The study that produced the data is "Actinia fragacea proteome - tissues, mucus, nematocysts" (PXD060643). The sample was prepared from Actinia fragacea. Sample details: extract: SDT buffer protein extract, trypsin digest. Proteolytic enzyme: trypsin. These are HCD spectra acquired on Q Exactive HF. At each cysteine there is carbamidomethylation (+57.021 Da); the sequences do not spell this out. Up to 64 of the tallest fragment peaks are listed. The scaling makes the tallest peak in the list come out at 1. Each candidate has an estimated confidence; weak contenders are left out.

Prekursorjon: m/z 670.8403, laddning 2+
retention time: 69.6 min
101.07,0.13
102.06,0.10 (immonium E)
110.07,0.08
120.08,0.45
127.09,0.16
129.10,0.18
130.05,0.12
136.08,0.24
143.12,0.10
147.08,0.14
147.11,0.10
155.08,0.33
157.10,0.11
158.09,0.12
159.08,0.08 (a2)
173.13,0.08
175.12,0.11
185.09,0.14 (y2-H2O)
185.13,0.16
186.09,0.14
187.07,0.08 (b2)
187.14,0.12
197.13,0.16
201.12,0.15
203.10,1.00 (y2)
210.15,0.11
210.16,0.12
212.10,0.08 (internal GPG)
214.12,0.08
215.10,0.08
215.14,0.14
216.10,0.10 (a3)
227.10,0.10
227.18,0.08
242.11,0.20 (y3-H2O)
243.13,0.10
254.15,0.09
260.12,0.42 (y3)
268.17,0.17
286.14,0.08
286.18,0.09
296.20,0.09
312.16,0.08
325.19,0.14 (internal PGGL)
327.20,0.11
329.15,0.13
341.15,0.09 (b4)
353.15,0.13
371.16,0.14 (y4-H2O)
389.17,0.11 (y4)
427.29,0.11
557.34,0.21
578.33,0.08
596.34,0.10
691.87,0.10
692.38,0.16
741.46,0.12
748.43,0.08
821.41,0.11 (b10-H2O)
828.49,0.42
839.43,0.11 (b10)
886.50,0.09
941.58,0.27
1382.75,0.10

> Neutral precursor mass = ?
That works out to 1339.666 Da: (m/z − 1.00728) × 2.

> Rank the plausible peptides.
DAGPGGLSLAIEGPS
ID confidence: 0.99

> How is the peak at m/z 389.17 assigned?
m/z 389.17 is y4: the last 4 residues (EGPS), charge 1+.

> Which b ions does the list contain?
b2, b4 and b10.